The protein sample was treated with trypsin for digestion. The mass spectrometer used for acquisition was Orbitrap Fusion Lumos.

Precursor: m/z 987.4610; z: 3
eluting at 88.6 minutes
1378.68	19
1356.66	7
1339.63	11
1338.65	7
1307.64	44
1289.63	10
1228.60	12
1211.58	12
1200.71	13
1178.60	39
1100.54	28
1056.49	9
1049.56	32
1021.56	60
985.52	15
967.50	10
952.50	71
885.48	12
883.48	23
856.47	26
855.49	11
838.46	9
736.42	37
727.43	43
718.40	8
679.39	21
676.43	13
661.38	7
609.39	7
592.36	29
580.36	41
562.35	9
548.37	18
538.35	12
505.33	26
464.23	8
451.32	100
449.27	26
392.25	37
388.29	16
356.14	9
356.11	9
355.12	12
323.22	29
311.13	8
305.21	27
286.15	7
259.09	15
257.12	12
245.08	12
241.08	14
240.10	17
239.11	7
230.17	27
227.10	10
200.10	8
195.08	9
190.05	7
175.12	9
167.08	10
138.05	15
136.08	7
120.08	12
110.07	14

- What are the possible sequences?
  1. [TMTpro]-SLSSGFS[Phospho]PEEAQQQDEEFEK[TMTpro]	0.99

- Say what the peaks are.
  120.08 (imm(F)); 200.10 (int(AQ)); 227.10 (int(PE)); 241.08 (int(EE-H2O)); 245.08 (int(DE)); 257.12 (int(QQ)); 259.09 (int(EE)); 305.21 (intact tag); 356.14 (int(PEE)); 392.25 (b(1)); 451.32 (y(1)); 505.33 (b(2)); 562.35 (y(2)-H2O); 580.36 (y(2)); 592.36 (b(3)); 661.38 (b(4)-H2O); 679.39 (b(4)); 718.40 (b(5)-H2O); 727.43 (y(3)); 736.42 (b(5)); 838.46 (y(4)-H2O); 855.49 (a(6)); 856.47 (y(4)); 883.48 (b(6)); 952.50 (b(7)-H3PO4); 967.50 (y(5)-H2O); 985.52 (y(5)); 1049.56 (b(8)-H3PO4); 1100.54 (y(6)); 1178.60 (b(9)-H3PO4); 1211.58 (y(7)-NH3); 1228.60 (y(7)); 1307.64 (b(10)-H3PO4); 1338.65 (y(8)-H2O); 1339.63 (y(8)-NH3); 1356.66 (y(8)); 1378.68 (b(11)-H3PO4)

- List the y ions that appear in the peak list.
  y1, y2, y3, y4, y5, y6, y7 and y8.

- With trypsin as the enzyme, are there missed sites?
  Missed sites: 0.